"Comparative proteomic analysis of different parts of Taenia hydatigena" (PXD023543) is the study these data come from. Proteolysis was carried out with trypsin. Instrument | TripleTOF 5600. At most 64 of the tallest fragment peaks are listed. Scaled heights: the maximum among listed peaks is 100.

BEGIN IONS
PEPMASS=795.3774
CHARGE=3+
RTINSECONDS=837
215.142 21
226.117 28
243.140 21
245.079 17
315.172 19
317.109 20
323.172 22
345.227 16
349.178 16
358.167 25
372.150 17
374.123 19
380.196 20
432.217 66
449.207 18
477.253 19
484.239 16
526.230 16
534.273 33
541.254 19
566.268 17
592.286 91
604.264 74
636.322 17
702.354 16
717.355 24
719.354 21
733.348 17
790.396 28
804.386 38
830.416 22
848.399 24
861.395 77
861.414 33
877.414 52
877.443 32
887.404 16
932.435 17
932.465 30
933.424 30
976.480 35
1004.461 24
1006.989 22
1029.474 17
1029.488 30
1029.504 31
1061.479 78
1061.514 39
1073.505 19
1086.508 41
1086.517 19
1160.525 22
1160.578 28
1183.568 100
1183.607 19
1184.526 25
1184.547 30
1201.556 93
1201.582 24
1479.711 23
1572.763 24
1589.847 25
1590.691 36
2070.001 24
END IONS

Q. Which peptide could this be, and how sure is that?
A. GEQGPPGPQGPAGAPGPAGSIGDAGER
Confidence: confident, 99%

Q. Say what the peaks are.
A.
- internal GPA, 226.117
- internal APGP, 323.172
- b4, 372.150
- y4, 432.217
- b6, 566.268
- y13^2, 592.286
- y6, 604.264
- y7, 717.355
- y8, 804.386
- b9, 848.399
- y9, 861.414
- b10-18, 887.404
- y10, 932.435
- y23^2, 1006.989
- y11, 1029.504
- b12, 1073.505
- y12, 1086.517
- y13, 1183.568
- b14-17, 1184.526
- b14, 1201.556
- y17, 1479.711
- y24, 2070.001

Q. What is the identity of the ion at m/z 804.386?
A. Ion y8 is the peak at m/z 804.386: the last 8 residues (SIGDAGER), charge 1+.

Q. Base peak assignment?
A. That peak, m/z 1183.568, is y13: the last 13 residues (PGPAGSIGDAGER), charge 1+.

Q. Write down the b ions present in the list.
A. b4, b6, b9, b12 and b14.

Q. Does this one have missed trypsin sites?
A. The peptide contains none.